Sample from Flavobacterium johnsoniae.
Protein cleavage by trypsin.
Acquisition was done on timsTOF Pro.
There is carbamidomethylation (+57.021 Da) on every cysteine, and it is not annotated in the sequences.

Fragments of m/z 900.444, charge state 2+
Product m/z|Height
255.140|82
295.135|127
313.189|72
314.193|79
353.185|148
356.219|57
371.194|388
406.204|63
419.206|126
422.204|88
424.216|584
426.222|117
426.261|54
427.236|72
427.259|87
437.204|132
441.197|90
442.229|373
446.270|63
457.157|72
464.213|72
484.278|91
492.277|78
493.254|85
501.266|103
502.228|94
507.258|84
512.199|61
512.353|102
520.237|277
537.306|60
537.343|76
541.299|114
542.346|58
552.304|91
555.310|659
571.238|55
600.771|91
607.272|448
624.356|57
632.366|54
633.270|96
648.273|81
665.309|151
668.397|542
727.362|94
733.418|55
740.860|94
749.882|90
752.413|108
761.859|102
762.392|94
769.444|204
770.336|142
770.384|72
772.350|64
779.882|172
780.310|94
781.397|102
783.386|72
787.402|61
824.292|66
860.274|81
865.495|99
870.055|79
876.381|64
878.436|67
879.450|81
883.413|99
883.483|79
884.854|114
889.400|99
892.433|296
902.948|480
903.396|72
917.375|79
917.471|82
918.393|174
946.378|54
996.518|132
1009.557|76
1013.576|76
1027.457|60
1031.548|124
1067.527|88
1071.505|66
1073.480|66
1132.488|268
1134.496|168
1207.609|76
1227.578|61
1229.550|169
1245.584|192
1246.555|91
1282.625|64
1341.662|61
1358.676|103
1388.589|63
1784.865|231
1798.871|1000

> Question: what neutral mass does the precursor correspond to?
1798.873 Da, found by subtracting 1.00728 from the m/z and multiplying the difference by 2.

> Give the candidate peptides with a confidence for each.
EIQALITNFYSSEER, near certain, 99%

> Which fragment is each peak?
555.310  b5
424.216  b4-H2O
668.397  b6
607.272  y5
371.194  b3
442.229  b4
520.237  y4
1132.488  y9
769.444  b7
1245.584  y10
353.185  b3-H2O
770.336  y6
752.413  b7-NH3
1358.676  y11
502.228  y4-H2O
883.483  b8
313.189  IQA internal
770.384  y13-H2O++
1227.578  y10-H2O
537.306  b5-H2O